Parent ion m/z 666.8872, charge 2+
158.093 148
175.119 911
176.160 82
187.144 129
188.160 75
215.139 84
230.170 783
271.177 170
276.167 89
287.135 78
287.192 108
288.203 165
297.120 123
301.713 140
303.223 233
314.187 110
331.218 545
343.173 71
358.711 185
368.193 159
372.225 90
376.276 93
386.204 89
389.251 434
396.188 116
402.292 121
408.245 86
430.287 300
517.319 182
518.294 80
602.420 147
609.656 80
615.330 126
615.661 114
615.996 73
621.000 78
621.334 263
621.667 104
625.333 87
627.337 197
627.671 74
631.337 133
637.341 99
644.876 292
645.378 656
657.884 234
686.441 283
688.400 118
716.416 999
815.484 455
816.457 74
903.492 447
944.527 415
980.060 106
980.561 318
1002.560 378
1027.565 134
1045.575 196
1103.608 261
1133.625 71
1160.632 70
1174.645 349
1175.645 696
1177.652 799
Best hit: [+229.1629]-TVSQAVETIR
Reliability: 0.99
Intensity explained: 58%
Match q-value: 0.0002
Order taken from the database: none
Labelled peaks: 158.093: y1-NH3; 175.119: y1; 187.144: TI-CO internal; 215.139: TI internal; 230.170: whole tag; 271.177: y2-NH3; 287.135: SQA internal; 288.203: y2; 303.223: a1; 331.218: b1; 372.225: y3-NH3; 386.204: VSQA internal; 389.251: y3; 402.292: a2; 430.287: b2; 517.319: b3; 518.294: y4; 645.378: b4; 657.884: precursor-H2O^2; 688.400: y6; 716.416: b5; 815.484: b6; 816.457: y7; 903.492: y8; 944.527: b7; 1002.560: y9; 1027.565: b8-H2O; 1045.575: b8

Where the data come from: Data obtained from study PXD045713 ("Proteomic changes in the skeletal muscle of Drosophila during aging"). Organism: Drosophila melanogaster. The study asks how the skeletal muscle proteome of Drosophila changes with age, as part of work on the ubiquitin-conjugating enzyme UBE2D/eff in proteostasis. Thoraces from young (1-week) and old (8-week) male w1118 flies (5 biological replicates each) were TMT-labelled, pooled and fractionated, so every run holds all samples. Peptides were produced with trypsin as the protease. MS2 spectra: HCD, acquired on Orbitrap Fusion.